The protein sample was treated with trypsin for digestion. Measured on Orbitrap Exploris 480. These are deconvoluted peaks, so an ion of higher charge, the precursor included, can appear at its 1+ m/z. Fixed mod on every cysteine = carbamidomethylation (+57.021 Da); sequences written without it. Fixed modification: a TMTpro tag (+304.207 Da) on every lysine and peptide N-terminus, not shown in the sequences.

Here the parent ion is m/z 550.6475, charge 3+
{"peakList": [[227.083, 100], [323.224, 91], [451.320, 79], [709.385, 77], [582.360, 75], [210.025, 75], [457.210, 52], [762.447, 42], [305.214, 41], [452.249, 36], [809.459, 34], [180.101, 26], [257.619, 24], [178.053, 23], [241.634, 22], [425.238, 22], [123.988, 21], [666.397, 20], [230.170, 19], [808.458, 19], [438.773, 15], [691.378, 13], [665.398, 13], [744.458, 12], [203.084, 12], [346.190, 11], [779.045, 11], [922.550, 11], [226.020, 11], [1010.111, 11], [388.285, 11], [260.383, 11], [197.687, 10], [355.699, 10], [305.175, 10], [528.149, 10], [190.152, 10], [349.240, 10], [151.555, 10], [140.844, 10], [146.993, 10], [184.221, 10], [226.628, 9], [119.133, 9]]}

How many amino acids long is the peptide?
9 residues.

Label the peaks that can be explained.
y1 +K at 451.32; y2 +M at 582.36; b1 +M(ox) at 452.25; b4 +VGT at 709.39; b5 +V at 808.46; y3-CH4SO at 665.40; b4-H2O at 691.38; b5-CH4SO at 744.46; tag ion at 305.21

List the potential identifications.
- M(ox)VGTVIM(ox)MK, probability 99%

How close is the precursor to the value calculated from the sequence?
Theoretical m/z 550.6477; mass error -0.3 ppm.